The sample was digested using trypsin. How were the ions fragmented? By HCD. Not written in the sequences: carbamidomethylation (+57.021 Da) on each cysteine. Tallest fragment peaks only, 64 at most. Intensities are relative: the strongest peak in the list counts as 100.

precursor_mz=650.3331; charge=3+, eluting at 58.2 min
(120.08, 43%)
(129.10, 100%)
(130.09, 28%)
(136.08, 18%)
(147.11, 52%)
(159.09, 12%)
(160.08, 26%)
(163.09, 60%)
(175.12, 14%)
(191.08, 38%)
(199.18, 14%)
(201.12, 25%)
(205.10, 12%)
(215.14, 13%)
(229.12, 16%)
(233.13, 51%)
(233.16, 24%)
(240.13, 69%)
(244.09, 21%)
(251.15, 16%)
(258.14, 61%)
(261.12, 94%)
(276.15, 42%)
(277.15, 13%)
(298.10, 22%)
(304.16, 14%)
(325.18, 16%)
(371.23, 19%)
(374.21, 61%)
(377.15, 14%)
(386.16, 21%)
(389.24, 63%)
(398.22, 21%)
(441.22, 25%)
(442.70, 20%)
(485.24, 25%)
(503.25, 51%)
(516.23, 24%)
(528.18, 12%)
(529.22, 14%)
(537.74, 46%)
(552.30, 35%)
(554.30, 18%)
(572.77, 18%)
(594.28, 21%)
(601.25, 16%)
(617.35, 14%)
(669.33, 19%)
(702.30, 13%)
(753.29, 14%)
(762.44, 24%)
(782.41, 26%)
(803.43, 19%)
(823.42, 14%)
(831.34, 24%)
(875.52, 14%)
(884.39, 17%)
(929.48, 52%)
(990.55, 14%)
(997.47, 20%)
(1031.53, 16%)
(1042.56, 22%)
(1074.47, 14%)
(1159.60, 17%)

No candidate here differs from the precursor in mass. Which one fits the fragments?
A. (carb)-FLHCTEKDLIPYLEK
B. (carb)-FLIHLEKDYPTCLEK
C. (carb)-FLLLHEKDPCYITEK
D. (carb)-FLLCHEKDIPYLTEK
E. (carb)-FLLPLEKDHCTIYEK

Result: A, (carb)-FLHCTEKDLIPYLEK. Counting the matched b and y ions gives 18 for A, 7 for B, 5 for C, 5 for D and 6 for E.

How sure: very strong, 99%
Fragment ions: 129.10 (y1-H2O), 261.12 (internal PY), 389.24 (y3), 374.21 (internal IPY), 258.14 (y2-H2O), 163.09 (a1), 147.11 (y1), 503.25 (internal PYLE), 233.13 (internal PY-CO), 537.74 (b8^2), 120.08 (imm(F)), 276.15 (y2), 191.08 (b1), 552.30 (y4), 130.09 (y1-NH3), 201.12 (internal DL-CO), 441.22 (b3), 831.34 (b6), 762.44 (y6), 298.10 (internal HC), 594.28 (b9^2), 371.23 (y3-H2O), 136.08 (imm(Y)), 251.15 (internal LH), 325.18 (y5^2), 229.12 (internal DL), 601.25 (b4), 823.42 (y13^2), 304.16 (b2), 529.22 (b8-NH3^2), 990.55 (y8), 875.52 (y7), 1074.47 (b8), 702.30 (b5), 277.15 (internal YL), 528.18 (internal HCTE)